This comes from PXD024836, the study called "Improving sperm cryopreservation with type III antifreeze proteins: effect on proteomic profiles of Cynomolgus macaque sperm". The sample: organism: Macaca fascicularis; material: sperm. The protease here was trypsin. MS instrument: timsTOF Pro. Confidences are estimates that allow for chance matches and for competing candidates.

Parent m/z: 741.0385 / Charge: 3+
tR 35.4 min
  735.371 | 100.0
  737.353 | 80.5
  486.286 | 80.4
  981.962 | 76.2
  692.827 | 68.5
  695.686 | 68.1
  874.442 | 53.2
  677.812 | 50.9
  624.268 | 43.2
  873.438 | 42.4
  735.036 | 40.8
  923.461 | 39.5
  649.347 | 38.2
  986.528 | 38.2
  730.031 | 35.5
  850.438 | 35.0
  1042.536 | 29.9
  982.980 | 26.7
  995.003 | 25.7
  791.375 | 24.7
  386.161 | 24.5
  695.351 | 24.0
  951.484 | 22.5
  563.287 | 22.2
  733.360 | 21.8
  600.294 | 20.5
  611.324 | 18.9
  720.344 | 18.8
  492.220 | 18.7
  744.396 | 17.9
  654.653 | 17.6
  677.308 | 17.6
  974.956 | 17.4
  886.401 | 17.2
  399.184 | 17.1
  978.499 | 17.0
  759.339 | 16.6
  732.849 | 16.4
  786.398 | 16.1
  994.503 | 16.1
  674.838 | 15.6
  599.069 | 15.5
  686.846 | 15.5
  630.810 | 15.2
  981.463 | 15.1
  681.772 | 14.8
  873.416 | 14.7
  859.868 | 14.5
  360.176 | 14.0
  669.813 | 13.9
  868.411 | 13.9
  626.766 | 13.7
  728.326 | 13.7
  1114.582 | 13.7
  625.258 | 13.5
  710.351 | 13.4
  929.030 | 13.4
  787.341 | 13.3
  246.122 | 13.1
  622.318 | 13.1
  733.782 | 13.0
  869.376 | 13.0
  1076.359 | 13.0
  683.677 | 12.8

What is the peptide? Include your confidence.
HPSTSNLLQEQISHYPEIK
Confidence: 99%
Next best: none close

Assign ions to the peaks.
486.286 (y4) | 649.347 (y5) | 786.398 (y6) | 873.438 (y7) | 986.528 (y8) | 1114.582 (y9) | 622.318 (y10++) | 1042.536 (y18++) | 695.351 (y18+++) | 624.268 (b6) | 737.353 (b7) | 850.438 (b8) | 978.499 (b9) | 674.838 (b12++) | 868.411 (b15++) | 981.463 (b17++) | 492.220 (b5-H2O) | 720.344 (b7-NH3) | 360.176 (b7-H2O++) | 735.036 (prec-H2O+++) | 735.371 (prec-NH3+++) | 386.161 (internal-QEQ) | 600.294 (internal-PSTSNL)